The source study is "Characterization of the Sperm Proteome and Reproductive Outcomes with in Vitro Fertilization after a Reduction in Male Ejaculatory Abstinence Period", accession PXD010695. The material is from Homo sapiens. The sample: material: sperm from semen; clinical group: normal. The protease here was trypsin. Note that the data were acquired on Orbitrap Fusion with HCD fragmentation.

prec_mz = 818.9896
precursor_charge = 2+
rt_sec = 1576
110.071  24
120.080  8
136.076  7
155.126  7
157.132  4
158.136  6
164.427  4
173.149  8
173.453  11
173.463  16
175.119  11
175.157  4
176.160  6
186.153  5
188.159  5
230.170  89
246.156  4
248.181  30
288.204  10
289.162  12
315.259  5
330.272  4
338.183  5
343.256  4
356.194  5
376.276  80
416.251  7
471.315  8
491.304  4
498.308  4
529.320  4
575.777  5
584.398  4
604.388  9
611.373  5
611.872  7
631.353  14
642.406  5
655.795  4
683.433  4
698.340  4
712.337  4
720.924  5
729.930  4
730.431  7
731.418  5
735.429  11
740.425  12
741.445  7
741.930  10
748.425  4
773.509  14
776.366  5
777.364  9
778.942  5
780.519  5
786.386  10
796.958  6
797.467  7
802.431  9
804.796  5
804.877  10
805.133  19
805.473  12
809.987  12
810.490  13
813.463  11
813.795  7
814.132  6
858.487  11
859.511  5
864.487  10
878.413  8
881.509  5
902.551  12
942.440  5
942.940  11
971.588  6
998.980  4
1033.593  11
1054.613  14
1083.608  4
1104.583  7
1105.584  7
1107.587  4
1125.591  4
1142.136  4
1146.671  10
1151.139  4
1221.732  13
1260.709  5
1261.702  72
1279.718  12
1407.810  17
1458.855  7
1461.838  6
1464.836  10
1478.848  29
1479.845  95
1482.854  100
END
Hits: {"(+229.16)-WK(+229.16)EMLDK(+229.16)": "secure"}
Modified residues: a TMT 6/10/11-plex tag on the N-terminus, a TMT 6/10/11-plex tag on K2 and a TMT 6/10/11-plex tag on K7
Share of listed intensity explained: 32%
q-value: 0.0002
Protein's organism: Homo sapiens
Precursor neutral mass: 1635.965 Da
Stretches of unproven order: none
Peak labels:
230.170  whole tag
376.276  y1+
416.251  b1+
491.304  y2+
604.388  y3+
611.373  y6++
611.872  y6++ iso1
631.353  b6++
735.429  y4+
773.509  b2+
809.987  prec-H2O++
810.490  prec-H2O++ iso1
902.551  b3+
1033.593  b4+
1146.671  b5+
1221.732  y6+
1261.702  b6+